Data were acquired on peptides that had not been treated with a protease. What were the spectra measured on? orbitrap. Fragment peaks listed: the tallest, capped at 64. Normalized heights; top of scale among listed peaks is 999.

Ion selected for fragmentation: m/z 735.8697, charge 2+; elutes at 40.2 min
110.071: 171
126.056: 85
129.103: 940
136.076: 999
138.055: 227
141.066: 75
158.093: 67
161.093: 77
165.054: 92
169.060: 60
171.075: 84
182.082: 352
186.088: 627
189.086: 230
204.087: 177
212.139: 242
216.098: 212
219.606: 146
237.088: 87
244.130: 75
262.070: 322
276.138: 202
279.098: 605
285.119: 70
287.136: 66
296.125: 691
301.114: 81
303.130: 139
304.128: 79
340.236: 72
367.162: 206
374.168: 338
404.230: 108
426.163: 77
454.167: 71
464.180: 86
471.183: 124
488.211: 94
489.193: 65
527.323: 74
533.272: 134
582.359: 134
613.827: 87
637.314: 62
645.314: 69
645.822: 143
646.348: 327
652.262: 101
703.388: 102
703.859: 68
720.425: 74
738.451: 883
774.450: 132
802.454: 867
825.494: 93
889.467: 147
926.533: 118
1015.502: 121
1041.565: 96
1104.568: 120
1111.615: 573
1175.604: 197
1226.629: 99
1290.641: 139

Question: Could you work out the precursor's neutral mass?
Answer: A neutral mass of 1469.725 Da follows from (m/z − 1.00728) × 2.

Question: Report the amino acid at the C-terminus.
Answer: Residue: tyrosine (Y).

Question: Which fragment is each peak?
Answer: 136.076 -> imm. Y, 738.451 -> b7-CH4SO, 802.454 -> b7, 296.125 -> y2, 279.098 -> y2-NH3, 1111.615 -> b11-CH4SO, 182.082 -> y1, 374.168 -> internal-STNA, 646.348 -> b5, 212.139 -> b2-CH4SO, 367.162 -> y3, 276.138 -> b2, 1175.604 -> b11, 889.467 -> b8, 303.130 -> internal-STN, 533.272 -> b4, 582.359 -> b5-CH4SO, 774.450 -> a7, 1104.568 -> b10, 926.533 -> b9-CH4SO, 404.230 -> b3, 703.388 -> b6, 652.262 -> y6-NH3, 464.180 -> y4-NH3, 244.130 -> internal-GVS, 340.236 -> b3-CH4SO, 285.119 -> internal-STN-H2O, 287.136 -> internal-TNA

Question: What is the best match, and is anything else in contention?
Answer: {"KM[Oxidation]KELGVSTNANY": "very strong, 99%"}

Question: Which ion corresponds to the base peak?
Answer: The peak at m/z 136.076 is imm. Y: the immonium ion of tyrosine.

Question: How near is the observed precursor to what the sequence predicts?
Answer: Error +4.4 ppm vs. calculated m/z 735.8665.

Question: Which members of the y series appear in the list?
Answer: y1, y2 and y3.